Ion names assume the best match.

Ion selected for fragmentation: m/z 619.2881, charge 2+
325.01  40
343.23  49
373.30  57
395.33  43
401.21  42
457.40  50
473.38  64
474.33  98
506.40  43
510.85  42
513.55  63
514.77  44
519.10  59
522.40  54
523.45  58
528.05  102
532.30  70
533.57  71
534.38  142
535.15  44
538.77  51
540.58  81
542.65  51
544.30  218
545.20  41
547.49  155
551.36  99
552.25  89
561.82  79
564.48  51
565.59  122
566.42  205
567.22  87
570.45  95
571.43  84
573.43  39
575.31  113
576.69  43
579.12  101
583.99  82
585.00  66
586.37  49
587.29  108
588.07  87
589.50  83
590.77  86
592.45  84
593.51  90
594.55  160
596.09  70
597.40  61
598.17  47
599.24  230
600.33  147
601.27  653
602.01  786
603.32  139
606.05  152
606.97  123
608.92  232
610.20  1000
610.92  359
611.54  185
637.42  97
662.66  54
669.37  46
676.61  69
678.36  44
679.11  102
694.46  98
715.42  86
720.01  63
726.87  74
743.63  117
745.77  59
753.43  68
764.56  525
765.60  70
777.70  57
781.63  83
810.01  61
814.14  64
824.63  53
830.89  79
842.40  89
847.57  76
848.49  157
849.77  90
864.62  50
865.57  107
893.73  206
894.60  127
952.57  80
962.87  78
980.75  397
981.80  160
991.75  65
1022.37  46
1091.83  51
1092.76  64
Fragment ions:
373.30: y3+
474.33: b5+
544.30: y5+
545.20: y5+ isotope
547.49: y10++
601.27: y6+
610.20: precursor-H2O++
637.42: b6+
676.61: b7-H2O+
694.46: b7+
764.56: y7+
765.60: y7+ isotope
847.57: b9-H2O+
848.49: b9-NH3+
865.57: b9+
893.73: y8+
894.60: y8+ isotope
980.75: y9+
981.80: y9+ isotope
Suggested sequence: SGLSEYGGNPEK [high]
Modified residues: none; Formula: C52H80N14O21; Calculated monoisotopic mass: 1236.5622 Da; Intensity explained: 36%; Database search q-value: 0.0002; Neutral mass: 1236.562 Da

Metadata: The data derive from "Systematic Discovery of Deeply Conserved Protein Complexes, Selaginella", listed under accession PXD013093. Material from Selaginella moellendorffii was analysed. Sample details: run type: fraction series; material: green tissue; extract: native protein extract, size exclusion chromatography; fraction: SEC fraction 03. Protease used: trypsin. Source instrument: Orbitrap Fusion Lumos. Expect fragment mass errors of up to 0.5 m/z.